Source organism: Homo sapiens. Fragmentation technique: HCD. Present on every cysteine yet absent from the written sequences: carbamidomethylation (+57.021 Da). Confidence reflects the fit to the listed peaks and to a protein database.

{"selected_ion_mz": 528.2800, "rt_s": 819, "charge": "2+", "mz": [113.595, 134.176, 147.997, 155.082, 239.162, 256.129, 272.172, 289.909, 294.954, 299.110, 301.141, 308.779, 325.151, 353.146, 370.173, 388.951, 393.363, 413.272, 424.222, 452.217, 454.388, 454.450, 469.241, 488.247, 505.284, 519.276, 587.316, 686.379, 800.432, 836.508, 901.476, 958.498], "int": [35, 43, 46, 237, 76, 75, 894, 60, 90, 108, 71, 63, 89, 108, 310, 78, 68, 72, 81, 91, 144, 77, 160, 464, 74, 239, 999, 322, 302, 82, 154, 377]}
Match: PGTNVVSEPR
Confidence: confident, 99%
Intensity explained: 78%
From protein: UBX domain-containing protein 6 (UBXN6, Q9BZV1)
Position in protein: 100-109
Peak annotations: [(587.316, "y5"), (272.172, "y2"), (488.247, "y4"), (958.498, "y9"), (686.379, "y6"), (370.173, "b4"), (800.432, "y7"), (519.276, "prec-H2O^2+"), (155.082, "b2"), (469.241, "b5"), (901.476, "y8"), (353.146, "b4-NH3"), (452.217, "b5-NH3"), (256.129, "b3")]